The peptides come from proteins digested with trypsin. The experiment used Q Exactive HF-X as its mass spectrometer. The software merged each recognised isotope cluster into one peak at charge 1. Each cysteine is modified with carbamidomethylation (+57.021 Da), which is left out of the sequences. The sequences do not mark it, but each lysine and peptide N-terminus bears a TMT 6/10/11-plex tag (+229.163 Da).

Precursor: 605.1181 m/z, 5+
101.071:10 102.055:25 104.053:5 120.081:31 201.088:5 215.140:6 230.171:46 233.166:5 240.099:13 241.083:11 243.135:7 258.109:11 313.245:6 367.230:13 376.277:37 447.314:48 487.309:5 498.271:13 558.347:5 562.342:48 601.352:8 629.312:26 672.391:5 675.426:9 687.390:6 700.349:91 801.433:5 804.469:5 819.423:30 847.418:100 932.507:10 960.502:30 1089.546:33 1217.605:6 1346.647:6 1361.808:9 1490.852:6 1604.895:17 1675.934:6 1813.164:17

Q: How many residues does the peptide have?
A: Length: 20 residues.

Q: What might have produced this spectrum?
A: HMMAFIEQEANEKAEEIDAK
Conf.: very high

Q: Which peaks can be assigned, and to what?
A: 847.418 (b5) | 700.349 (b4) | 447.314 (y2) | 562.342 (y3) | 230.171 (cleaved tag) | 376.277 (y1) | 1089.546 (b7) | 120.081 (imm(F)) | 819.423 (a5) | 960.502 (b6) | 629.312 (b3) | 102.055 (imm(E)) | 1604.895 (y10) | 367.230 (b1) | 498.271 (b2) | 240.099 (int. EQ-18) | 258.109 (int. EQ) | 932.507 (a6) | 101.071 (imm(Q)) | 675.426 (y4) | 1361.808 (y8) | 601.352 (int. NEK) | 243.135 (int. IE) | 1217.605 (b8) | 1346.647 (b9) | 1675.934 (y11) | 687.390 (int. EKAE) | 215.140 (int. IE-28) | 1490.852 (y9) | 487.309 (int. EK) | 804.469 (y5) | 201.088 (int. EA) | 104.053 (imm(M)) | 558.347 (int. EKA) | 672.391 (int. ANEK)

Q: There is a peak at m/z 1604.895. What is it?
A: Ion: y10. m/z: 1604.895. Corresponds to the last 10 residues (NEKAEEIDAK), charge 1+.

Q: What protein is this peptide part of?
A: V-type proton ATPase subunit E 1 (ATP6V1E1, P36543), residues 14 to 33 (shared; other genes: 1).